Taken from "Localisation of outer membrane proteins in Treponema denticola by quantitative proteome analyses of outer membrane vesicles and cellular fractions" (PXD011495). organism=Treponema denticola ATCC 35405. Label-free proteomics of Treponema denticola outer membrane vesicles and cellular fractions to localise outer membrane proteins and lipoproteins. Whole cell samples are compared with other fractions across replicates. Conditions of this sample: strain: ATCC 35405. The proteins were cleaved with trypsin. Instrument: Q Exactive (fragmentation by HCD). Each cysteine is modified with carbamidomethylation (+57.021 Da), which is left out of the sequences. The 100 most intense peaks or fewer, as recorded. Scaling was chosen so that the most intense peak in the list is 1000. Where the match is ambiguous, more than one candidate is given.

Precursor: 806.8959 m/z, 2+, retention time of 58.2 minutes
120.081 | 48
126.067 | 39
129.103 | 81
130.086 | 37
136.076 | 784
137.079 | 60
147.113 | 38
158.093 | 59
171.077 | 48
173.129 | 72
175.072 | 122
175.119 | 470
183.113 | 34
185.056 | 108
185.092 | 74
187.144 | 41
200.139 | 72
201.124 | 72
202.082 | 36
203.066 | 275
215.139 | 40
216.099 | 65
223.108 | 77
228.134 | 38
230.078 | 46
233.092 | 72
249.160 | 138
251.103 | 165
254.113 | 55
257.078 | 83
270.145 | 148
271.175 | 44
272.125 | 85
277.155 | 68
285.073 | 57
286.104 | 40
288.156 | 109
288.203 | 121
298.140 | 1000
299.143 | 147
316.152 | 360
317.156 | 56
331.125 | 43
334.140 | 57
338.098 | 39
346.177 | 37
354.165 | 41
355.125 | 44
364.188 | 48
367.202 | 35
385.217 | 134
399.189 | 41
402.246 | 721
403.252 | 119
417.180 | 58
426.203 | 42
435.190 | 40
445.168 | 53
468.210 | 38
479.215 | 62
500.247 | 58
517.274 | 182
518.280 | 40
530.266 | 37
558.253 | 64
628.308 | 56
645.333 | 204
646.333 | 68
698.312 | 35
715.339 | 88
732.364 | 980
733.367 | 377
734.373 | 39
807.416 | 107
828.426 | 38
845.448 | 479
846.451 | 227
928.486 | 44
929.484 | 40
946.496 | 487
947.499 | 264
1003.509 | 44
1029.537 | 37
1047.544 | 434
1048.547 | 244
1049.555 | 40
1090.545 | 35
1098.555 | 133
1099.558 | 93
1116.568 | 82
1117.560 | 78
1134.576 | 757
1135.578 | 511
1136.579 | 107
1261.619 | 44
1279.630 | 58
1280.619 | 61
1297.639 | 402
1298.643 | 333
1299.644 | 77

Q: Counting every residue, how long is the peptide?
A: Its length is 14 residues.

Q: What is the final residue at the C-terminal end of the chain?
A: Arginine (R).

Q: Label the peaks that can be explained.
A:
| m/z | ion |
|---|---|
| 175.119 | y1 |
| 288.203 | y2 |
| 402.246 | y3 |
| 517.274 | y4 |
| 645.333 | y5 |
| 732.364 | y6 |
| 845.448 | y7 |
| 946.496 | y8 |
| 1047.544 | y9 |
| 1134.576 | y10 |
| 1297.639 | y11 |
| 203.066 | b2 |
| 316.152 | b3 |
| 479.215 | b4 |
| 158.093 | y1-NH3 |
| 271.175 | y2-NH3 |
| 385.217 | y3-NH3 |
| 500.247 | y4-NH3 |
| 628.308 | y5-NH3 |
| 715.339 | y6-NH3 |
| 828.426 | y7-NH3 |
| 928.486 | y8-H2O |
| 1029.537 | y9-H2O |
| 1116.568 | y10-H2O |
| 1279.630 | y11-H2O |
| 1280.619 | y11-NH3 |
| 185.056 | b2-H2O |
| 298.140 | b3-H2O |
| 175.072 | a2 |
| 288.156 | a3 |
| 173.129 | internal SI-CO |
| 183.113 | internal SI-H2O |
| 187.144 | internal TL-CO |
| 200.139 | internal NI-CO |
| 201.124 | internal SI |
| 202.082 | internal DN-CO |
| 215.139 | internal TL |
| 216.099 | internal SQ |
| 223.108 | internal YS-CO |
| 228.134 | internal NI |
| 230.078 | internal DN |
| 233.092 | internal YS-H2O |
| 249.160 | internal IY-CO |
| 251.103 | internal YS |
| 277.155 | internal IY |
| 331.125 | internal SQD |
| 346.177 | internal SIY-H2O |
| 364.188 | internal SIY |
| 445.168 | internal SQDN |
| 136.076 | immonium Y |
| 137.079 | immonium Y isotope |
| 299.143 | b3-H2O isotope |
| 317.156 | b3 isotope |
| 403.252 | y3 isotope |
| 518.280 | y4 isotope |
| 646.333 | y5 isotope |
| 733.367 | y6 isotope |
| 734.373 | y6 2nd isotope |
| 846.451 | y7 isotope |
| 929.484 | y8-H2O isotope |
| 947.499 | y8 isotope |
| 1048.547 | y9 isotope |
| 1049.555 | y9 2nd isotope |
| 1135.578 | y10 isotope |
| 1136.579 | y10 2nd isotope |
| 1298.643 | y11 isotope |
| 1299.644 | y11 2nd isotope |

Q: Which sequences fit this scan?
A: DSIYSTTLSQDNIR (prob. 0.99)

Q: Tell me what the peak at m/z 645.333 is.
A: The signal at m/z 645.333 corresponds to y5, namely the last 5 residues (QDNIR), charge 1+.

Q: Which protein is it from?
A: Lipoprotein (TDE_1940, Q73LC5), residues 25 to 38.